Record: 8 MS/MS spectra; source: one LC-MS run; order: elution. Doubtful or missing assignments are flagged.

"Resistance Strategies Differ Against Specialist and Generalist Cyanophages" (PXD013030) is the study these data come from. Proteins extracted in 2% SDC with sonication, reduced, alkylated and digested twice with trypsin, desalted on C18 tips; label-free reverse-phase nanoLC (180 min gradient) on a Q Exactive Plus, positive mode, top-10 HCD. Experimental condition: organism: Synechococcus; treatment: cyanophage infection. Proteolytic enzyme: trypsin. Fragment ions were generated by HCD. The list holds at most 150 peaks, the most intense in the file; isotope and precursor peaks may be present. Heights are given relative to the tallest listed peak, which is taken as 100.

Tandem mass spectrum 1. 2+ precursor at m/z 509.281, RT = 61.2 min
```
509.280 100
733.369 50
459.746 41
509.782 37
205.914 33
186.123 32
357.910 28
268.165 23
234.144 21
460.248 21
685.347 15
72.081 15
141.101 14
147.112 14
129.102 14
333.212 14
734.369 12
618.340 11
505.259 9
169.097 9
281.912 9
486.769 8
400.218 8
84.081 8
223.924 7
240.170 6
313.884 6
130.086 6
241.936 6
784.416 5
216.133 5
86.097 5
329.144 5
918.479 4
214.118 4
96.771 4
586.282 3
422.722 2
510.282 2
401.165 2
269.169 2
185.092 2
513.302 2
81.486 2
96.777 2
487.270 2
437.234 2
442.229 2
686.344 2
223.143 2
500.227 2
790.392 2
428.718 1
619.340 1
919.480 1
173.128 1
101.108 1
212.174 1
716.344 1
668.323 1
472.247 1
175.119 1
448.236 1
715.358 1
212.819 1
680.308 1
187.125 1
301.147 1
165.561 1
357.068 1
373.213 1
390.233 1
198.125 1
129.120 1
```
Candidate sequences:
* VK[Carbamidomethyl]DLGDVSK (confidence 75%)
Peaks accounted for: y1 147.112, y2 234.144, y3 333.212, y4 448.236, y5 505.259, y6 618.340, y7 733.369, y8 918.479, y8^2 459.746, b3 400.218, b4 513.302, b6 685.347, b7 784.416, y1-18 129.102, y1-17 130.086, y2-18 216.133, y7-18 715.358, y7-17 716.344, b2-17 268.165, b6-17 668.323, parent^2 509.280, internal-K[Carbamidomethyl]D 301.147, internal-DLGD 401.165, imm V 72.081, imm K-17 84.081, imm L/I 86.097, imm K 101.108, b2-17 M+1 269.169, y8^2 M+1 460.248, parent^2 M+1 509.782, parent^2 M+2 510.282, y6 M+1 619.340, b6 M+1 686.344, y7 M+1 734.369, y8 M+1 919.480

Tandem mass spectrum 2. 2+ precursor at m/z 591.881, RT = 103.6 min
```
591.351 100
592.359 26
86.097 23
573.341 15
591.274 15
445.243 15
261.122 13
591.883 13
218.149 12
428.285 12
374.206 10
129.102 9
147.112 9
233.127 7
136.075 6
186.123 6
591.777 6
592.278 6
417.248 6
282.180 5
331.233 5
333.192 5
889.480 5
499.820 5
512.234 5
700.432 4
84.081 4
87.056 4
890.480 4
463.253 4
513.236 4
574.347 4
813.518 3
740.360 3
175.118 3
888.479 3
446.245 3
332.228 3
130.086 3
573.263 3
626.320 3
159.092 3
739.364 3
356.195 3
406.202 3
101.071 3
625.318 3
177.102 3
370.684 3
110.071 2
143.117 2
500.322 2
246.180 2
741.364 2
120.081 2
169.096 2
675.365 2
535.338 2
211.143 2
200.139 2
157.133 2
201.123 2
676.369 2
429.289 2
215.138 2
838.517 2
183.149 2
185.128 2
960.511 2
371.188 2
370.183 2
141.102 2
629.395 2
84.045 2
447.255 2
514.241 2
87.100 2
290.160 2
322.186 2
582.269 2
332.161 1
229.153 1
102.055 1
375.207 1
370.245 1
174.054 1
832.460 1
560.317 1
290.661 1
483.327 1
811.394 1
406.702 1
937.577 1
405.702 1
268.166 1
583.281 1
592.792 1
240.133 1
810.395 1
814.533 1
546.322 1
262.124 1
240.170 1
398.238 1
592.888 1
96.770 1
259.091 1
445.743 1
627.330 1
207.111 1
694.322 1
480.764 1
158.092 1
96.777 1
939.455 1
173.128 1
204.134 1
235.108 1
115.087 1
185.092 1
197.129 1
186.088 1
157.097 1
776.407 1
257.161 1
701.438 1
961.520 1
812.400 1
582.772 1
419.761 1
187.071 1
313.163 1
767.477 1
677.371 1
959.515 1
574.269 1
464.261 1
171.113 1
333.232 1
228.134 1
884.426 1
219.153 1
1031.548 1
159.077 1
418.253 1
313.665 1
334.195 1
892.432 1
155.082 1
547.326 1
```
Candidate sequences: no reliable match

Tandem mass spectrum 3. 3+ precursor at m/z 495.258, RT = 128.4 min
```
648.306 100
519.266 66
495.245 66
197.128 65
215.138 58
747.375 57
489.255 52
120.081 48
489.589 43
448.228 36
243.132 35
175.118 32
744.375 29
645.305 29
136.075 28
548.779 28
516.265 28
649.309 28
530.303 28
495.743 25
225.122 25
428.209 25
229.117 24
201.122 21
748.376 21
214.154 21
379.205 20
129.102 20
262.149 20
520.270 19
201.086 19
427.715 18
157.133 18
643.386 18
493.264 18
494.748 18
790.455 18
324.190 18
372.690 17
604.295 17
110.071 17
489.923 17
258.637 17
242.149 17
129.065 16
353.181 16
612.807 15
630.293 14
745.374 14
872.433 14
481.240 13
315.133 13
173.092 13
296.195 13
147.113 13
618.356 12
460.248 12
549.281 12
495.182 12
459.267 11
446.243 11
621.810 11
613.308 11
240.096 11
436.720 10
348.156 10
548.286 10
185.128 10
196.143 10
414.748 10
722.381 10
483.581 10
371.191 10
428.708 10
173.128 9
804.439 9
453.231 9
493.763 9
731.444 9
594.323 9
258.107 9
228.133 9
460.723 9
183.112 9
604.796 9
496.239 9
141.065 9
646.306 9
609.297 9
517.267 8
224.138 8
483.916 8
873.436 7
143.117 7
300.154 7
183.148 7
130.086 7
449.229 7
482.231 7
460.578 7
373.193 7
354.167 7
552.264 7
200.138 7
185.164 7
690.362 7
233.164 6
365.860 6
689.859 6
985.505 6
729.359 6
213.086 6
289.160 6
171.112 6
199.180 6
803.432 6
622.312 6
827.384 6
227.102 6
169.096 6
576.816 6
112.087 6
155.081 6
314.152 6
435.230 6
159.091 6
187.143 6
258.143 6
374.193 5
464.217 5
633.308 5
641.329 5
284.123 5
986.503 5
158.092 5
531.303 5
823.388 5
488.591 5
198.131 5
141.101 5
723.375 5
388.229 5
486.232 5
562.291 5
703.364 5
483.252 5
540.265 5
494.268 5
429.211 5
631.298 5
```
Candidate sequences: unknown

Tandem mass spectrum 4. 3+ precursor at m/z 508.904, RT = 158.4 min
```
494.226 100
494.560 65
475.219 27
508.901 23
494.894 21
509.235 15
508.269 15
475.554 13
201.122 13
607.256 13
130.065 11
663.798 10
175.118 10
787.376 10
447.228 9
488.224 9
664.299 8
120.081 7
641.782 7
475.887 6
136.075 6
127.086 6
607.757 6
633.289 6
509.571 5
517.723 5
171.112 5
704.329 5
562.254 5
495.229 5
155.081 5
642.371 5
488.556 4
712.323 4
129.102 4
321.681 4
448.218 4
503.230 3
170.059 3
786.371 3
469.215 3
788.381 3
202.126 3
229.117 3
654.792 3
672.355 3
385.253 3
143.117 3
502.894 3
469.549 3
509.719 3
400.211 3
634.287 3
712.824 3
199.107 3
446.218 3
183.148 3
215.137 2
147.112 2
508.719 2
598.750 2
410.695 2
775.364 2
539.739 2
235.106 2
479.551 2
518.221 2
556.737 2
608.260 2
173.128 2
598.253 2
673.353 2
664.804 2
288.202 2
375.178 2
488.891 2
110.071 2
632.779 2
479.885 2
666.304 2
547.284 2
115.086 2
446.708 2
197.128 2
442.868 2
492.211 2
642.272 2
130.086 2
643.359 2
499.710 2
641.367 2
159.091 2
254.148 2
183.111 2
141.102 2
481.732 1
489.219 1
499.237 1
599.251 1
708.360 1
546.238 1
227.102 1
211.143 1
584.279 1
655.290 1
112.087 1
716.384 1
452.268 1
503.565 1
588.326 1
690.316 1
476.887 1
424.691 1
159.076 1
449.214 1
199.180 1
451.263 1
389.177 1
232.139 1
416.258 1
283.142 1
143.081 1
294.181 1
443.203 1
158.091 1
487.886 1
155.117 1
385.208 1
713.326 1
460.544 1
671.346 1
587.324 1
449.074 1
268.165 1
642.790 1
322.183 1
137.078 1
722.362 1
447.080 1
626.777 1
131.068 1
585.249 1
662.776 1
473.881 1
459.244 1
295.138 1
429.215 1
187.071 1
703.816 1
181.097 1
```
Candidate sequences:
* TPLTEAVAAADSQGR and a calcium ion in place of two protons (+37.947 Da), position not fixed by the fragments (confidence 90%)
Peaks accounted for: y1 175.118, y2 232.139, y4 447.228, y5 562.254, y6 633.289, y7 704.329, y8 775.364, y11^2 556.737, y12^2 607.256, y13^2 663.798, y13^3 442.868, y14^2 712.323, y14^3 475.219, b2 199.107, y1-17 158.091, y4-18 429.215, y12-18^2 598.253, y13-18^2 654.792, y14-17^2 703.816, b2-18 181.097, b3-18 294.181, a2 171.112, parent-18^3 502.894, parent-17^3 503.230, parent^3 508.901, imm R-17 112.087, y13^3 M+1 443.203, y14^3 M+1 475.554, y14^3 M+2 475.887, parent-17^3 M+1 503.565, parent^3 M+1 509.235, parent^3 M+2 509.571, y12-18^2 M+1 598.750, y12-18^2 M+2 599.251, y12^2 M+1 607.757, y12^2 M+2 608.260, y6 M+1 634.287, y13-18^2 M+1 655.290, y13^2 M+1 664.299, y13^2 M+2 664.804, y14^2 M+1 712.824, y14^2 M+2 713.326

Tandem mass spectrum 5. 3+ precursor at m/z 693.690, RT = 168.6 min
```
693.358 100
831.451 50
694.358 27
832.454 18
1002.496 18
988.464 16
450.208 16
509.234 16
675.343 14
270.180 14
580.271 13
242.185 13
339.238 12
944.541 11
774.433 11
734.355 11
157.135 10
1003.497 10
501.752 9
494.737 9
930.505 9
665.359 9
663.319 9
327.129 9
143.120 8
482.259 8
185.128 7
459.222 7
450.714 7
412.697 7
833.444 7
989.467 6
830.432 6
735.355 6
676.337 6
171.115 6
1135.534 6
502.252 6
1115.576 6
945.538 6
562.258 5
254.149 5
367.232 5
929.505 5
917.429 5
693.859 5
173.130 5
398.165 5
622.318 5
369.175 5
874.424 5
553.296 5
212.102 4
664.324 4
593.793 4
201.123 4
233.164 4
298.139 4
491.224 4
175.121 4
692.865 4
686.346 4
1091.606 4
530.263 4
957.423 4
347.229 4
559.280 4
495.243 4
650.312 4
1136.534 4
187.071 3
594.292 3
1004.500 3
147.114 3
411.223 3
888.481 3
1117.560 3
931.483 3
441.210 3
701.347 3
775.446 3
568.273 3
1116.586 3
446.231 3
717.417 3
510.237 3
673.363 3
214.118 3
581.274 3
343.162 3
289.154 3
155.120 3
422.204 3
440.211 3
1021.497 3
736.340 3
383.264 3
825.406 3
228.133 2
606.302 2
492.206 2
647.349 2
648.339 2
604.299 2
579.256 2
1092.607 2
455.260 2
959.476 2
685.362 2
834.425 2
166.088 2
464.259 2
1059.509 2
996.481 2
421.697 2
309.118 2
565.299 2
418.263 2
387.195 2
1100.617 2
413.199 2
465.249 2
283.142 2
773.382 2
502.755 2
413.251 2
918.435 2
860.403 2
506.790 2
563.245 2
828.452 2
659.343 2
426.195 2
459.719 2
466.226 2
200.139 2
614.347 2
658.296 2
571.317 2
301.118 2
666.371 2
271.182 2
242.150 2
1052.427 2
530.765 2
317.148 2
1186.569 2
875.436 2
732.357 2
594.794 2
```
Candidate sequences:
* K[Glutaryl]AVSADSSGAFIGGGELASLK (confidence 75%)
Peaks accounted for: y1 147.114, y3 347.229, y4 418.263, y7 717.417, y8 774.433, y9 831.451, y10 944.541, y11 1091.606, b5 571.317, b6 686.346, b7 773.382, b7^2 387.195, b8 860.403, b9 917.429, b9^2 459.222, b10 988.464, b10^2 494.737, b11 1135.534, b11^2 568.273, y2-18 242.185, y4-17^2 201.123, y10-17^2 464.259, y18-17^2 825.406, b4-18 482.259, b5-18 553.296, b8-18^2 421.697, b9-18^2 450.208, b15-18^2 701.347, internal-GGGE 301.118, b9-18^2 M+1 450.714, b10^2 M+1 495.243, y9 M+1 832.454, b9 M+1 918.435, y10 M+1 945.538, b10 M+1 989.467, y11 M+1 1092.607, b11 M+1 1136.534

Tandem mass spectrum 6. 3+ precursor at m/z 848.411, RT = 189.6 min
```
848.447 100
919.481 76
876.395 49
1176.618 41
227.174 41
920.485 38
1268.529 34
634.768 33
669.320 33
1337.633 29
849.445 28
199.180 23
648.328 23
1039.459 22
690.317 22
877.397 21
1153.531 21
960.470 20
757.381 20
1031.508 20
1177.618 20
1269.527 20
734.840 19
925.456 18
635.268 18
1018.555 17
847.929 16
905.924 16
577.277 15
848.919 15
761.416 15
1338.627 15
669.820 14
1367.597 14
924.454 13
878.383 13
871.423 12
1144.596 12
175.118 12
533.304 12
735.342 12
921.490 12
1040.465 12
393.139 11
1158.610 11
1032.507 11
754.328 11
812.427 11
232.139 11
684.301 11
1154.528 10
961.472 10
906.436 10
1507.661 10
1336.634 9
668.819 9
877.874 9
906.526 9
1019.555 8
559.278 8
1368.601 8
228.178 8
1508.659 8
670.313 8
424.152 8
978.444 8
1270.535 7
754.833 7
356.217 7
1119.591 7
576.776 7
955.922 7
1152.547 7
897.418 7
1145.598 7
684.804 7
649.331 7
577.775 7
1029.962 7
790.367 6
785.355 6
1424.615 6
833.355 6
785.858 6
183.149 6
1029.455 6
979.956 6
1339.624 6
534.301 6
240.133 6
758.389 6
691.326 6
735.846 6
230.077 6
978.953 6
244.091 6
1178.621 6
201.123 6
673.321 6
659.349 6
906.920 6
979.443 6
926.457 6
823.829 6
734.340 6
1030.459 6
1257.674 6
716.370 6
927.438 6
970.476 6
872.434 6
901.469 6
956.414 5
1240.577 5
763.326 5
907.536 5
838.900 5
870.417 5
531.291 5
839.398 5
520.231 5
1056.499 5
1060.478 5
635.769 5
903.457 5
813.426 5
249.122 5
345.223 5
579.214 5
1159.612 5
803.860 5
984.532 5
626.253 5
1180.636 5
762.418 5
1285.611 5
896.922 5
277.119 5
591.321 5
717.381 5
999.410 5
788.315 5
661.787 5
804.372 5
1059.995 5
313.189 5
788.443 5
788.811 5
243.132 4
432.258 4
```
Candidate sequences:
* RPE[Carbamidomethyl]SYWYNDVGTVASIDTSGIR (confidence 40%)
* [Carbamidomethyl]-RPESYWYNDVGTVASIDTSGIR (confidence 10%)
Peaks accounted for (first sequence): y1 175.118, y3 345.223, y4 432.258, y5 533.304, y6 648.328, y7 761.416, y9 919.481, y10 1018.555, y11 1119.591, y12 1176.618, b5 690.317, b6 876.395, b7 1039.459, b7^2 520.231, b9 1268.529, b9^2 634.768, b10 1367.597, b10^2 684.301, b11 1424.615, y9-18 901.469, y12-18 1158.610, y13-18 1257.674, b9-17^2 626.253, b12-18 1507.661, b12-18^2 754.328, b13-18^2 803.860, internal-TV 201.123, internal-ND 230.077, internal-YND 393.139, internal-WYND 579.214, b9^2 M+1 635.268, b9^2 M+2 635.769, y6 M+1 649.331, b10^2 M+1 684.804, b5 M+1 691.326, b12-18^2 M+1 754.833, y7 M+1 762.418, b6 M+1 877.397, y9 M+1 920.485, y9 M+2 921.490, y10 M+1 1019.555, b7 M+1 1040.465, y12-18 M+1 1159.612, y12 M+1 1177.618, y12 M+2 1178.621, b9 M+1 1269.527, b9 M+2 1270.535, b10 M+1 1368.601, b12-18 M+1 1508.659

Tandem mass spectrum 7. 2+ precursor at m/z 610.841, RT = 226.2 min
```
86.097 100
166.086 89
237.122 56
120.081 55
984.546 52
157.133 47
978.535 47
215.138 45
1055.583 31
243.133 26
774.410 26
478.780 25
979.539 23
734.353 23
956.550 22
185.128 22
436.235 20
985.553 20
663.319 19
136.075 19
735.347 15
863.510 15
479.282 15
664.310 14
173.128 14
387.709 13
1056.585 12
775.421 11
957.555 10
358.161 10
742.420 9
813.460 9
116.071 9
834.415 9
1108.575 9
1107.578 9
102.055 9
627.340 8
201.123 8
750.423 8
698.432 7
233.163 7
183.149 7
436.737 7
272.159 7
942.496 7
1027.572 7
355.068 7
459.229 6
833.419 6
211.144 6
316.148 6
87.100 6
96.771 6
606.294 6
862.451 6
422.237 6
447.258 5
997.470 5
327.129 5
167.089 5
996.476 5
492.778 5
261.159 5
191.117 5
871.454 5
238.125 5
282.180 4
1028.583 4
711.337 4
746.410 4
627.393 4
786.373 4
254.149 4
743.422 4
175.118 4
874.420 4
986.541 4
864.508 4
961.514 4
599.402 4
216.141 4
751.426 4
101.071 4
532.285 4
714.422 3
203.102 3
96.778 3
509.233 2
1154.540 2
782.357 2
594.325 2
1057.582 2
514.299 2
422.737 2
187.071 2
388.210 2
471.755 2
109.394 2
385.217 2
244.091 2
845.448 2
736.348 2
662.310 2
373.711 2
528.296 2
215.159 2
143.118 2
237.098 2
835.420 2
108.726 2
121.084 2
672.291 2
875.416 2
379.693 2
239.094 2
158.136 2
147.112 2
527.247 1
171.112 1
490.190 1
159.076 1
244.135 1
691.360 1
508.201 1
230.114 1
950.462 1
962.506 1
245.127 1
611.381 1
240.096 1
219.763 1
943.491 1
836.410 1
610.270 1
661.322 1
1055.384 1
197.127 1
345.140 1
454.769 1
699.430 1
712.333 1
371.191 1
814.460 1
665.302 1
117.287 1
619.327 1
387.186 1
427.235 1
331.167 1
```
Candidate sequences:
* LEDIRFPIAF (confidence 90%)
Peaks accounted for: y1 166.086, y2 237.122, y4 447.258, y5 594.325, y6 750.423, y7 863.510, y8 978.535, y9 1107.578, b2 243.133, b3 358.161, b5 627.340, b6 774.410, b6^2 387.709, b7^2 436.235, b8 984.546, b8^2 492.778, b9 1055.583, b9^2 528.296, y8-17 961.514, a2 215.138, a8 956.550, internal-IA-28 157.133, internal-PI-28 183.149, internal-IA 185.128, internal-PI 211.144, internal-FP 245.127, internal-PIA 282.180, internal-DIR 385.217, internal-DIRF 532.285, imm L/I 86.097, imm E 102.055, imm F 120.081, imm L/I M+1 87.100, imm F M+1 121.084, internal-IA-28 M+1 158.136, y1 M+1 167.089, a2 M+1 216.141, y2 M+1 238.125, b2 M+1 244.135, b6^2 M+1 388.210, b7^2 M+1 436.737, y6 M+1 751.426, y7 M+1 864.508, a8 M+1 957.555, y8 M+1 979.539, b8 M+1 985.553, b9 M+1 1056.585, b9 M+2 1057.582, y9 M+1 1108.575

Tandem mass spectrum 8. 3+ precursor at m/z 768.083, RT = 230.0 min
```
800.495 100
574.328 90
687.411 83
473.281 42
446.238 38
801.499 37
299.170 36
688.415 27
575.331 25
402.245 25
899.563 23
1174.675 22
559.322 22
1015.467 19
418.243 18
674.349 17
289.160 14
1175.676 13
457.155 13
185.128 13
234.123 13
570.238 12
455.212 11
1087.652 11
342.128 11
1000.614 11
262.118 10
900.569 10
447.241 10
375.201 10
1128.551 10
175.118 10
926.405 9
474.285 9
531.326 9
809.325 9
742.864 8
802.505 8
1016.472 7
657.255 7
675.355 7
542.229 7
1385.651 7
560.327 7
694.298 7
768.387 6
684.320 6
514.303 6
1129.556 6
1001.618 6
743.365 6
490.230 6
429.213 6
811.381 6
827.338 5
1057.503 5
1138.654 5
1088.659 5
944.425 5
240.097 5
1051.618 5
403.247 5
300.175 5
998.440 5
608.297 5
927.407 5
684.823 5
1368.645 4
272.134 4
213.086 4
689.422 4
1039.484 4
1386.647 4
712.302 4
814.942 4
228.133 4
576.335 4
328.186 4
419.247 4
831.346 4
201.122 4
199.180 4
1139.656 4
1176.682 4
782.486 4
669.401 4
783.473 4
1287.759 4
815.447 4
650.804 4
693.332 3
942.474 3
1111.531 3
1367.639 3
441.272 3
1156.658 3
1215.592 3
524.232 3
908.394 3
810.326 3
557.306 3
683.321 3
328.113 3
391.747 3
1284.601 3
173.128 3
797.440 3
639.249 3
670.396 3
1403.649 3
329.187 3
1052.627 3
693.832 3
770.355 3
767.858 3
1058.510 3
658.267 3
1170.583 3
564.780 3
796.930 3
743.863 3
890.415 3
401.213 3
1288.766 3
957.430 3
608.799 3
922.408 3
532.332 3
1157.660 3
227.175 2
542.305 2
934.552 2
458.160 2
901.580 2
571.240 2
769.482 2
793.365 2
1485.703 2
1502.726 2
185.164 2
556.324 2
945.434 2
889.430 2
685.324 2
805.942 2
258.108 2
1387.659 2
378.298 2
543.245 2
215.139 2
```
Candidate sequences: not identified